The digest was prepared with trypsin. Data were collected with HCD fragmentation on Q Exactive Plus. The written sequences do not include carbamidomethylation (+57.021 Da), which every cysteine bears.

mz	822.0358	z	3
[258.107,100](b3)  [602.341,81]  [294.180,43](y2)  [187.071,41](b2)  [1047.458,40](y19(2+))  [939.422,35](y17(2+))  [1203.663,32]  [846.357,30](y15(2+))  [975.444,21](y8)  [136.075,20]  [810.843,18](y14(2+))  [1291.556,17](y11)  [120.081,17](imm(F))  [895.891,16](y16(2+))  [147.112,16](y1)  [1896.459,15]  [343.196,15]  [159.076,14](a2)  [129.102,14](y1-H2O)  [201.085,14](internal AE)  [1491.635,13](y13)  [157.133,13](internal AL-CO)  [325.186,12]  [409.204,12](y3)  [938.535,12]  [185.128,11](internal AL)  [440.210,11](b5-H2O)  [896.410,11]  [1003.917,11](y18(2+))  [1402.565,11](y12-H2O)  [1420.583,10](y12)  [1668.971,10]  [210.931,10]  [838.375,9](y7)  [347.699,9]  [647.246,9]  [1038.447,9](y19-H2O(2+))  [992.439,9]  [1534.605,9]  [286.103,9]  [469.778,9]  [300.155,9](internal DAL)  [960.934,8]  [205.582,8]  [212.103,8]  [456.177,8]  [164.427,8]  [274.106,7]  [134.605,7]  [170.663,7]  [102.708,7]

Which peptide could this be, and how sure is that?
1. ADALSESVAEAENAMHQATEDFK: 0.99

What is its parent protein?
UVR domain-containing protein (AXG93_1040s1440, A0A176VF56), residues 537 to 559.

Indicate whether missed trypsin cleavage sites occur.
Count: 0.

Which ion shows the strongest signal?
It is b3 at m/z 258.107: the first 3 residues (ADA), charge 1+.